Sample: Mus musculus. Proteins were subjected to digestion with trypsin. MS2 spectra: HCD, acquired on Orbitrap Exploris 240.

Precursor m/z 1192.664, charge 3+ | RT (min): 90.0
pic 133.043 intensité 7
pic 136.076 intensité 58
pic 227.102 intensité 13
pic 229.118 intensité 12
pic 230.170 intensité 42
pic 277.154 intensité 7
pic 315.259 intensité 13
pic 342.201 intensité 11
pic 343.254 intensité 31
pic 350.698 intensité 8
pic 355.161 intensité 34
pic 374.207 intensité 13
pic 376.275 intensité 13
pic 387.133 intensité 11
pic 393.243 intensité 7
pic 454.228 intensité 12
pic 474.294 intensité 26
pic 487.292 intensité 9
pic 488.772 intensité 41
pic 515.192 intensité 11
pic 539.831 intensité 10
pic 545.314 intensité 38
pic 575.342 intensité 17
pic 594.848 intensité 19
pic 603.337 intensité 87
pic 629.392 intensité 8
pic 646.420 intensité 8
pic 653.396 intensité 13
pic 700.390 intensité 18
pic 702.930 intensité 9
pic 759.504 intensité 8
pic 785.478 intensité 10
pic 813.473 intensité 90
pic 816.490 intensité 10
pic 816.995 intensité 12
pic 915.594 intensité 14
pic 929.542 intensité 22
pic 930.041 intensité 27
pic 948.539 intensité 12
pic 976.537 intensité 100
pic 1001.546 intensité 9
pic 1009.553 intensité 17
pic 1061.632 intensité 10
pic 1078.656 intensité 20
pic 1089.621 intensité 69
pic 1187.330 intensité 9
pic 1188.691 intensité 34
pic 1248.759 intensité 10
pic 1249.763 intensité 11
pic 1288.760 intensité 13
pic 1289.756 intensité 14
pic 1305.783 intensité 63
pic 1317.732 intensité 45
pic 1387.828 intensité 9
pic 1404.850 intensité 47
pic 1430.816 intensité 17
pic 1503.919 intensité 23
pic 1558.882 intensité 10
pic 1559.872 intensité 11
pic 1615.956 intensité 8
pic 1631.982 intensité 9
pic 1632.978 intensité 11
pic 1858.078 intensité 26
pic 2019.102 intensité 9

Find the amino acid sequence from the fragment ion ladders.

The precursor at m/z 1192.664, charge 3+, has a neutral mass of 3574.970 Da.

y series, C-terminal end first, starting from the mass of water plus a proton (19.018):
y1 376.275: +357.257 = K(+229.16)
y3 646.420: +270.145 = possibly N + R (order not shown)
y4 759.504: +113.084 = L/I
y 915.594: +156.090 = possibly R, or G + V (order not shown)
y 1078.656: +163.062 = Y
y 1248.759: +170.103 = possibly A + V, or G + L/I (order not shown)
y 1305.783: +57.024 = G
y 1404.850: +99.067 = V
y 1503.919: +99.069 = V
y 1631.982: +128.063 = Q
y 1858.078: +226.096 = possibly E + P (order not shown)
MH+ exceeds the last y ion by 1717.90, corresponding to a gap of unknown composition

Reading the b ions from the N-terminus, with a proton (1.007) as the start:
b1 343.254: +342.247 = L/I with the terminal +229.16
b2 474.294: +131.040 = M
b3 603.337: +129.043 = E
b4 700.390: +97.053 = P
b5 813.473: +113.083 = L/I
b6 976.537: +163.064 = Y
b7 1089.621: +113.084 = L/I
b8 1188.691: +99.070 = V
b9 1317.732: +129.041 = E
b10 1430.816: +113.084 = L/I
b11 1558.882: +128.066 = Q

b 1558.882 plus y 1858.078 differs from the neutral mass plus two protons by 160.02 = C(+57.02)

From these steps alone: [+229.1629]-LMEPLYLVELQC[+57.0215][226.096]QVVG[170.103]Y[156.090]L[270.145]K[+229.1629]. Read L as L or I.

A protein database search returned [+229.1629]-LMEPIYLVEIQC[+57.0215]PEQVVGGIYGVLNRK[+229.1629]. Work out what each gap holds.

PE accounts for the 226.096 gap (calc. 226.095).
GI accounts for the 170.103 gap (calc. 170.106).
GV accounts for the 156.090 gap (calc. 156.090).
NR accounts for the 270.145 gap (calc. 270.144).
Calculated mass 3574.966 Da; observed 3574.970 Da.

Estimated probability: 0.99
Fragment assignments: 133.04 (imm C(cam)), 136.08 (imm Y), 227.10 (int. EP), 229.12 (int. VE), 230.17 (whole tag), 277.15 (int. IY), 315.26 (a1), 342.20 (int. LVE), 343.25 (b1), 355.16 (int. PEQ), 374.21 (int. PIY), 376.28 (y1), 387.13 (int. C[+57.0215]PE), 454.23 (int. PEQV), 474.29 (b2), 487.29 (int. PIYL), 515.19 (int. QC[+57.0215]PE), 539.83 (y7^2), 575.34 (a3), 603.34 (b3), 629.39 (y3-NH3), 646.42 (y3), 653.40 (y10^2), 700.39 (b4), 702.93 (y11^2), 759.50 (y4), 785.48 (a5), 813.47 (b5), 816.49 (y13^2), 817.00 (y13^2 iso1), 915.59 (y6), 929.54 (y15^2), 930.04 (y15^2 iso1), 948.54 (a6), 976.54 (b6), 1009.55 (y16^2), 1061.63 (y7-NH3), 1078.66 (y7), 1089.62 (b7), 1188.69 (b8), 1248.76 (y9), 1249.76 (y9 iso1), 1288.76 (y10-NH3), 1289.76 (y10-NH3 iso1), 1305.78 (y10), 1317.73 (b9), 1387.83 (y11-NH3), 1404.85 (y11), 1430.82 (b10), 1503.92 (y12), 1558.88 (b11), 1631.98 (y13), 1632.98 (y13 iso1), 1858.08 (y15)